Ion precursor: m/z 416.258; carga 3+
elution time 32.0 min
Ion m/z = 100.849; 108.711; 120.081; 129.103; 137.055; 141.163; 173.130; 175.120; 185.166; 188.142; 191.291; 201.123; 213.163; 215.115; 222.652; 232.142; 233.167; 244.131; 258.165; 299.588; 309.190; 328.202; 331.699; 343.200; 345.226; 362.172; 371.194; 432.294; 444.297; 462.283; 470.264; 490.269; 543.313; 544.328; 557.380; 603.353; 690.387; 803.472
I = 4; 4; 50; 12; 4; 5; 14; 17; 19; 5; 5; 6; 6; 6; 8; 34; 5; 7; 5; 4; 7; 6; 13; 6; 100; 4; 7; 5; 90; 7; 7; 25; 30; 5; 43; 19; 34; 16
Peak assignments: y1 (175.120), y2 (232.142), y3 (345.226), y4 (444.297), y4^2 (222.652), y5 (557.380), b2 (201.123), b5 (543.313), b6 (690.387), b7 (803.472), y2-NH3 (215.115), y3-NH3 (328.202), a2 (173.130), internal LV-CO (185.166), internal LV (213.163), internal KD (244.131), internal VKD (343.200), internal DVF (362.172), internal KDVF (490.269), Imm-F (120.081)
Match: TVKDVFLVLGR
Chance of being right: 99%
PTMs: none | Monoisotopic mass: 1245.7445 Da | Matched intensity: 81% | Measured neutral mass: 1245.752 Da

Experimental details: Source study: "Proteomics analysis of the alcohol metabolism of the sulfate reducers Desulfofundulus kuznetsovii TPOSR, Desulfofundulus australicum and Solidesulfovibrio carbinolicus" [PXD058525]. The sample: material: cells; genotype: wild type; treatment: electron donor: methanol; dose: 20 mM; medium: sulfate basal medium with cobalt and vitamin B12; time: mid-exponential phase. Enzyme: trypsin. For these measurements the instrument was Orbitrap Exploris 480 and fragmentation was done by HCD.